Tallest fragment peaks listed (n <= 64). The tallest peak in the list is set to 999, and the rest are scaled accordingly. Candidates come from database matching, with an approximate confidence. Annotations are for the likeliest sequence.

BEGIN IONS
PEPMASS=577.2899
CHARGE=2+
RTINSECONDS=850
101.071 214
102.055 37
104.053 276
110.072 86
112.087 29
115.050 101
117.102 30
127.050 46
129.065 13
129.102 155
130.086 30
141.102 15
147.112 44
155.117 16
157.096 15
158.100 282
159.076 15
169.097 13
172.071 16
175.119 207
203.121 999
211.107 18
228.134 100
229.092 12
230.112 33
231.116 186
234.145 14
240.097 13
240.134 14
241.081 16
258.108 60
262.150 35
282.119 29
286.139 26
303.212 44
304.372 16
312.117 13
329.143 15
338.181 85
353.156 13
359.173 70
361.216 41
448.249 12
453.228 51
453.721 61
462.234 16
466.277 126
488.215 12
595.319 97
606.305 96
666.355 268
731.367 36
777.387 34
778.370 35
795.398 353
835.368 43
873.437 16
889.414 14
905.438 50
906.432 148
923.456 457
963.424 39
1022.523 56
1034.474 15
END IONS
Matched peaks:
* 175.12 = y1 +R
* 338.18 = y2 +Y
* 466.28 = y3 +K
* 595.32 = y4 +E
* 666.36 = y5 +A
* 795.40 = y6 +E
* 923.46 = y7 +Q
* 462.23 = y7²⁺
* 1022.52 = y8 +V
* 231.12 = b2 +MV
* 359.17 = b3 +Q
* 488.22 = b4 +E
* 777.39 = y6-H2O
* 778.37 = y6-NH3
* 905.44 = y7-H2O
* 906.43 = y7-NH3
* 453.23 = y7-H2O²⁺
* 453.72 = y7-NH3²⁺
* 203.12 = a2
* 228.13 = internal-VQ
* 230.11 = internal-QE-CO
* 240.10 = internal-QE-H2O
* 258.11 = internal-QE
* 329.14 = internal-QEA
* 101.07 = imm Q
* 102.06 = imm E
* 104.05 = imm M
* 112.09 = imm R-NH3
Best candidate: MVQEAEKYR - high, 99%
Modified residues: none | Monoisotopic mass: 1152.5597 Da | Matched intensity: 74% | Backbone bonds with an ion: 8 of 8 | Residues the ladder does not order: none

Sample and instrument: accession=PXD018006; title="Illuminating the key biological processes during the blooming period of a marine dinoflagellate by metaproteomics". The sample originates from Prorocentrum donghaiense. Digestion enzyme: trypsin. These are HCD spectra acquired on Q Exactive HF.